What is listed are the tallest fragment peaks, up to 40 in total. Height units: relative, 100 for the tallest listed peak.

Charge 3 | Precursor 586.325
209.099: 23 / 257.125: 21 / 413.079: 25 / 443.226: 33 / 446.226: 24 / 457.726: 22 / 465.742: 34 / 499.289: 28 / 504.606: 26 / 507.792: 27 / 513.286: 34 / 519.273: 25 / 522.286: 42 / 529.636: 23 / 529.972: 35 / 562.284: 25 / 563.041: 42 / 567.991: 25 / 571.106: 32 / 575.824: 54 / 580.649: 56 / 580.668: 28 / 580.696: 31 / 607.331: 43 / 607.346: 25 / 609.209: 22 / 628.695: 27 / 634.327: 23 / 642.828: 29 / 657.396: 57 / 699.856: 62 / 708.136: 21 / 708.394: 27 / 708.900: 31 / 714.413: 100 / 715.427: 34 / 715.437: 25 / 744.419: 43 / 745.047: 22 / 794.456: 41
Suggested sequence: GNVAHKHWLGPSNLVK (90%)
Modified residues: none; Cleavages seen: 7 of 15; Residues whose order the peaks leave open: G1-A4, H5-K6, H7-W8, P11-S12, L14-K16
Peak identities: [(657.396, "y6"), (714.413, "y7"), (575.824, "y10^2"), (708.394, "y12^2"), (607.331, "b6"), (465.742, "b8^2"), (522.286, "b9^2"), (642.828, "b12^2"), (699.856, "b13^2"), (634.327, "b12-17^2"), (580.649, "precursor-17^3"), (708.900, "y12^2 M+1")]

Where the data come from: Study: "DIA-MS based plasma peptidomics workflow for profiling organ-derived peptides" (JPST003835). The sample was obtained from Mus musculus. Conditions of this sample: material: cerebellum; extract: endogenous peptide extract. Take into account that no protease digestion was applied to these peptides. The experiment used timsTOF HT as its mass spectrometer.